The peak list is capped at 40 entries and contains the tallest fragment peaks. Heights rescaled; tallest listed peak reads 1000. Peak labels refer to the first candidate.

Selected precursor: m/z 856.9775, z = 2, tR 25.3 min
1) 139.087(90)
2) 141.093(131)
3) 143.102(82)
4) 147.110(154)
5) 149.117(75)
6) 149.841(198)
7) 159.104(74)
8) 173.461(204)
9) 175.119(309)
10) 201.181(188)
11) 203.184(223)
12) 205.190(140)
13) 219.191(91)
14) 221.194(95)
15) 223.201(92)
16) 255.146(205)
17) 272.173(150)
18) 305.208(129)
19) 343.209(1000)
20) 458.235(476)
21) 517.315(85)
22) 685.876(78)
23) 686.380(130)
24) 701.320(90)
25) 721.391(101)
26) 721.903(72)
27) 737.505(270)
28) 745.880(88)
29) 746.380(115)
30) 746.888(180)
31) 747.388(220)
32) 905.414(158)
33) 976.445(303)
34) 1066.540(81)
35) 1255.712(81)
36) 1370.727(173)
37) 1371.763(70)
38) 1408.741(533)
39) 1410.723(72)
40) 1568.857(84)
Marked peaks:
y_1+ +R 175.119
y_2+ +P 272.173
y_3+ +A 343.209
y_4+ +D 458.235
y_7+ +AGD 701.320
y_9+ +GF 905.414
y_10+ +A 976.445
b_1+ +(itraq8)-K(itraq8) 737.505
b_7+ 1255.712
b_8+ +D 1370.727
b_8++ 685.876
b_9++ +A 721.391
y_2-NH3+ 255.146
Interpretation: (itraq8)-K(itraq8)AGFAGDDAPR, near certain, 99%
Modified residues: an iTRAQ 8-plex tag on the N-terminus and an iTRAQ 8-plex tag on K1
Formula: C61[13C]14H121N21[15N]2O22
Cleavages seen: 7 of 10
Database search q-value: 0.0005
Specificity: one end was not made by the enzyme
Stretches of unproven order: G3-F4, A5-D7

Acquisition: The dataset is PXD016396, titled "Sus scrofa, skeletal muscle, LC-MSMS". Organism of origin: Sus scrofa domesticus. Muscle lysed in SDS/urea buffer with PMSF, reduced with TCEP, alkylated with iodoacetamide, trypsin digested, iTRAQ 8-plex labelled, pooled and fractionated; nano-LC-MS/MS on an Orbitrap instrument. Conditions of this sample: run type: fraction series; strain: Duroc x Landrace x Large White crossbred; material: longissimus dorsi skeletal muscle; multiplexed diets: control (1.31% lysine), lysine deficiency (0.83% lysine), lysine rescue, pooled reference; fraction: 10. The protease here was trypsin. Which instrument and fragmentation? Orbitrap Fusion and HCD.